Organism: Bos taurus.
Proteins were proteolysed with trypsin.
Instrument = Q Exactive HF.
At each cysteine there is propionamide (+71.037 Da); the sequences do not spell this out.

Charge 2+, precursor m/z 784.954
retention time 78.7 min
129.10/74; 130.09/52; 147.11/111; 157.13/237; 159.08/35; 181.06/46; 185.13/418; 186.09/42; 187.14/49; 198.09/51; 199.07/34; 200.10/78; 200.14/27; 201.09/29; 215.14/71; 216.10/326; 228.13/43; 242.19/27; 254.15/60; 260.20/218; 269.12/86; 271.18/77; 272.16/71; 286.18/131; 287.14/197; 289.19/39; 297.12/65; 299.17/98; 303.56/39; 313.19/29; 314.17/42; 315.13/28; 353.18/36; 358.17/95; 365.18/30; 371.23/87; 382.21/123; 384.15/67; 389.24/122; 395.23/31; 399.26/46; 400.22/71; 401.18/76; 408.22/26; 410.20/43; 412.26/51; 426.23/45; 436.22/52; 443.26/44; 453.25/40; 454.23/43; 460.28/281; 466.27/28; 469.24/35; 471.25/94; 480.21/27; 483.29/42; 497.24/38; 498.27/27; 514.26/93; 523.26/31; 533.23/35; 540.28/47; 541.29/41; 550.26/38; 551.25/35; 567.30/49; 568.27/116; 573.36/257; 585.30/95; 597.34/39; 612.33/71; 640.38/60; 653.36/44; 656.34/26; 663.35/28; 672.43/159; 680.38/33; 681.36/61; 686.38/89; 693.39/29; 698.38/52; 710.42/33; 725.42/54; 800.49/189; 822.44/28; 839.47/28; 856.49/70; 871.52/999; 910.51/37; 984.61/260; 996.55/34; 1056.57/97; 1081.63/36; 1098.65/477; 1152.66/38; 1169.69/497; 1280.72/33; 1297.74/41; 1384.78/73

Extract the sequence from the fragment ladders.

A precursor at m/z 784.954 with charge 2+ means a neutral mass of 1567.893 Da.

From the C-terminus, the y series, with water plus one proton (19.018) as its origin:
y1 147.11: +128.09 = K
y2 260.20: +113.09 = L/I
y3 389.24: +129.04 = E
y4 460.28: +71.04 = A
y5 573.36: +113.08 = L/I
y6 672.43: +99.07 = V
y7 800.49: +128.06 = Q
y8 871.52: +71.03 = A
y9 984.61: +113.09 = L/I
y10 1098.65: +114.04 = N
y11 1169.69: +71.04 = A
y12 1297.74: +128.05 = Q
y13 1384.78: +87.04 = S
What is left from the last y ion to MH+: 184.12 = possibly A + L/I

b series | from N-terminus | start H+ (1.007):
b2 185.13: +184.12 = possibly A + L/I
b3 272.16: +87.03 = S
b4 400.22: +128.06 = Q
b5 471.25: +71.03 = A
b6 585.30: +114.05 = N
b7 698.38: +113.08 = L/I
b ion 996.55: +298.17 = residues not identified by this step

Putting the steps together: {184.12}SQANLAQVLAELK. This is not a full sequence. L is written for L/I.

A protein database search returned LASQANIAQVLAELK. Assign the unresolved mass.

- LA: calculated 184.121, observed 184.12
Total: 1567.893 Da calculated, 1567.893 Da from the precursor.

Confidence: firm
Assigned peaks:
mz,ion
147.11,y1
260.20,y2
389.24,y3
460.28,y4
573.36,y5
672.43,y6
800.49,y7
871.52,y8
984.61,y9
1098.65,y10
1169.69,y11
1297.74,y12
1384.78,y13
185.13,b2
272.16,b3
400.22,b4
471.25,b5
585.30,b6
698.38,b7
996.55,b10
129.10,y1-H2O
130.09,y1-NH3
242.19,y2-H2O
371.23,y3-H2O
1081.63,y10-NH3
1152.66,y11-NH3
1280.72,y12-NH3
640.38,y12-H2O++
254.15,b3-H2O
382.21,b4-H2O
453.25,b5-H2O
454.23,b5-NH3
568.27,b6-NH3
681.36,b7-NH3
157.13,a2
443.26,a5
159.08,int AS
186.09,int AN
198.09,int SQ-H2O
200.10,int QA
200.14,int NI-CO
201.09,int AE
216.10,int SQ
228.13,int NI
269.12,int ASQ-H2O
287.14,int ASQ
299.17,int ANI
313.19,int IAQ
314.17,int LAE
358.17,int ASQA
401.18,int SQAN
412.26,int IAQV
Probably co-isolated: TIAIIAEGIPEALTR (2+, m/z 784.46): b2 215.14, b3 286.18, b4 399.26, y6 686.38, y8 856.49, y10 1056.57